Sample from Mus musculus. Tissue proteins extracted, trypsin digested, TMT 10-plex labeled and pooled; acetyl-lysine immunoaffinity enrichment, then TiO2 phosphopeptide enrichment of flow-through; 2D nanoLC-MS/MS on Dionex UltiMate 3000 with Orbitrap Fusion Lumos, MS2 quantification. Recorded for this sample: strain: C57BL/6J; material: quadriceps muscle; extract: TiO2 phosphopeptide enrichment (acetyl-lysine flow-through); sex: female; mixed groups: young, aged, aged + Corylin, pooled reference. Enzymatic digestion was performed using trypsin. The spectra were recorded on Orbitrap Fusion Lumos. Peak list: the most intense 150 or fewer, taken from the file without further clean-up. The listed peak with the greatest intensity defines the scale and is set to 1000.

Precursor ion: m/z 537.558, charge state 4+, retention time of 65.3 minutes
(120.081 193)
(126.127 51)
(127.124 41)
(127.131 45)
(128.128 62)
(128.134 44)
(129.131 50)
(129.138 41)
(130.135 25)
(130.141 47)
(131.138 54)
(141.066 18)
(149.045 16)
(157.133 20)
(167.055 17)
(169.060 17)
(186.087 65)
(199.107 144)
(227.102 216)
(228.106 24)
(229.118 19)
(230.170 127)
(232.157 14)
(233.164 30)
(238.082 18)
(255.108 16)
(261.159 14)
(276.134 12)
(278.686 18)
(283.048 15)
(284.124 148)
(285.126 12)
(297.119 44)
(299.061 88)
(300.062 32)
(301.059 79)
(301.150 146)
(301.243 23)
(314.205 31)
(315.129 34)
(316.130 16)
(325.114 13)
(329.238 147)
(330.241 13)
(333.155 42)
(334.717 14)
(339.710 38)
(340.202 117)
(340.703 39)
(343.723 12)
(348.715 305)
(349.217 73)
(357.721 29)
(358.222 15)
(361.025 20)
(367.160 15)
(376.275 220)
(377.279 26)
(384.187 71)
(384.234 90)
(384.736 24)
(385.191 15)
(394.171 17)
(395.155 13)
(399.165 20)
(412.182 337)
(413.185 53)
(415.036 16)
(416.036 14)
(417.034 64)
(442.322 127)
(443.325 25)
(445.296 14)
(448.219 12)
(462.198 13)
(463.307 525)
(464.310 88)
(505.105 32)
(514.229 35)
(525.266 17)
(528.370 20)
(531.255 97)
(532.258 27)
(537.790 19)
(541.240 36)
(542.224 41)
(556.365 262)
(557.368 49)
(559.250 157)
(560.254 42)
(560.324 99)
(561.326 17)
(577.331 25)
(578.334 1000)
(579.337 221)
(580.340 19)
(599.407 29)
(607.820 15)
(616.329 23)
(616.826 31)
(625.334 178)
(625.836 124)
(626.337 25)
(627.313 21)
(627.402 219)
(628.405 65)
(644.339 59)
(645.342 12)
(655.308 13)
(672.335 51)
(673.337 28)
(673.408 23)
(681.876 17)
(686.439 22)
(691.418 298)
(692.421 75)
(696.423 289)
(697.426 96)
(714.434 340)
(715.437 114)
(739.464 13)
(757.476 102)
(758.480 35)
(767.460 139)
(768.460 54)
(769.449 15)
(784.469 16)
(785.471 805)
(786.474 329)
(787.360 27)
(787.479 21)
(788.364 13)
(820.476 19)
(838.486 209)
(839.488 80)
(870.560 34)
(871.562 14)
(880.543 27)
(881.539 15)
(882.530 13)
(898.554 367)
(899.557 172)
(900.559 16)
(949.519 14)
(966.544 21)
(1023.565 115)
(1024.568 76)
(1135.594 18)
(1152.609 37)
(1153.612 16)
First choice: [TMT6plex]-VLNASAIPEGQFIDSK[TMT6plex], probability 99%
Modified residues: a TMT 6/10/11-plex tag on the N-terminus and a TMT 6/10/11-plex tag on K16
Matched intensity: 82%
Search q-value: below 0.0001
Fragment assignments: 376.275 -> y1, 463.307 -> y2, 232.157 -> y2++, 578.334 -> y3, 691.418 -> y4, 838.486 -> y5, 966.544 -> y6, 1023.565 -> y7, 1152.609 -> y8, 625.334 -> y9++, 681.876 -> y10++, 329.238 -> b1, 442.322 -> b2, 556.365 -> b3, 627.402 -> b4, 714.434 -> b5, 785.471 -> b6, 898.554 -> b7, 445.296 -> y2-H2O, 560.324 -> y3-H2O, 673.408 -> y4-H2O, 820.476 -> y5-H2O, 949.519 -> y6-NH3, 616.329 -> y9-H2O++, 616.826 -> y9-NH3++, 696.423 -> b5-H2O, 767.460 -> b6-H2O, 880.543 -> b7-H2O, 301.243 -> a1, 528.370 -> a3, 599.407 -> a4, 686.439 -> a5, 757.476 -> a6, 870.560 -> a7, 186.087 -> int(NA), 199.107 -> int(PE-CO), 227.102 -> int(PE), 229.118 -> int(ID), 233.164 -> int(FI-CO), 261.159 -> int(FI), 276.134 -> int(QF), 284.124 -> int(PEG), 297.119 -> int(EGQ-H2O), 315.129 -> int(EGQ), 333.155 -> int(GQF), 412.182 -> int(PEGQ), 462.198 -> int(EGQF), 559.250 -> int(PEGQF), 672.335 -> int(PEGQFI), 120.081 -> immonium F, 230.170 -> intact tag, 126.127 -> tag reporter, 127.124 -> tag reporter, 127.131 -> tag reporter, 128.128 -> tag reporter, 128.134 -> tag reporter, 129.131 -> tag reporter, 129.138 -> tag reporter, 130.135 -> tag reporter, 130.141 -> tag reporter, 131.138 -> tag reporter, 228.106 -> int(PE) 13C, 285.126 -> int(PEG) 13C, 316.130 -> int(EGQ) 13C, 330.241 -> b1 13C, 377.279 -> y1 13C, 413.185 -> int(PEGQ) 13C, 443.325 -> b2 13C, 464.310 -> y2 13C, 557.368 -> b3 13C, 560.254 -> int(PEGQF) 13C, 561.326 -> y3-H2O 13C, 579.337 -> y3 13C, 580.340 -> y3 13C2, 625.836 -> y9++ 13C, 626.337 -> y9++ 13C2, 628.405 -> b4 13C, 673.337 -> int(PEGQFI) 13C, 692.421 -> y4 13C, 697.426 -> b5-H2O 13C, 715.437 -> b5 13C, 758.480 -> a6 13C, 768.460 -> b6-H2O 13C, 786.474 -> b6 13C, 787.479 -> b6 13C2, 839.488 -> y5 13C, 871.562 -> a7 13C, 881.539 -> b7-H2O 13C, 899.557 -> b7 13C, 900.559 -> b7 13C2, 1024.568 -> y7 13C, 1153.612 -> y8 13C